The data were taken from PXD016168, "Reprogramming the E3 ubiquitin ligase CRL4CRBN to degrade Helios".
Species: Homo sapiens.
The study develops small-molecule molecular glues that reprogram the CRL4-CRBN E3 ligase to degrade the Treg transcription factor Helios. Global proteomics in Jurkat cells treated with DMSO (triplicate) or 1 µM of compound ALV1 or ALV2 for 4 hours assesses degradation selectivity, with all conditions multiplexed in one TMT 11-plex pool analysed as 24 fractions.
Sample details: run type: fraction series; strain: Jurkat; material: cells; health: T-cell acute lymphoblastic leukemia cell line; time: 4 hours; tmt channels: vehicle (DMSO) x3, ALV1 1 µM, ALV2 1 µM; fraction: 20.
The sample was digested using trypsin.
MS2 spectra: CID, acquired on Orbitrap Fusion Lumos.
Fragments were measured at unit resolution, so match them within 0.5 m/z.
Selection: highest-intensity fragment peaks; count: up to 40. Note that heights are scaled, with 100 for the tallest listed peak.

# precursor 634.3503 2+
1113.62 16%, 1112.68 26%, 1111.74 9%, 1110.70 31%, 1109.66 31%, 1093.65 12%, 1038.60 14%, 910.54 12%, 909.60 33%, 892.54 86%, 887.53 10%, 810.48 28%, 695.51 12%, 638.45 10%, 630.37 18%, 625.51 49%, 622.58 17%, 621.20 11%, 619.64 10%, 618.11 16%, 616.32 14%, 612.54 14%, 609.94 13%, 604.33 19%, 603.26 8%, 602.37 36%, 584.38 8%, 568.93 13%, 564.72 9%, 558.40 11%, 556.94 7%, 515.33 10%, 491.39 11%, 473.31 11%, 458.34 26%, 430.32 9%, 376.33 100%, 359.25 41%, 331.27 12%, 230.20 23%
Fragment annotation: 376.33 (y1) | 892.54 (b6) | 625.51 (prec-H2O++) | 359.25 (b1) | 909.60 (y6) | 810.48 (y5) | 458.34 (b2) | 630.37 (b4) | 910.54 (y6 isotope) | 331.27 (a1) | 473.31 (y2-H2O) | 491.39 (y2) | 638.45 (y3) | 515.33 (b3) | 430.32 (a2)
Rank 1: [TMT6plex]-EVGDFDK[TMT6plex]
Confidence: firm
PTMs: a TMT 6/10/11-plex tag on the N-terminus and a TMT 6/10/11-plex tag on K7; Molecular formula: C51[13C]8H92N10[15N]2O18; Theoretical neutral mass: 1266.6862 Da; Precursor error: -0.1 ppm; Share of listed intensity explained: 54%; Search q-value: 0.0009; Source protein: S-adenosylmethionine sensor upstream of mTORC1 (SAMTOR, Q1RMZ1); Position in protein: 53-59; Species: Homo sapiens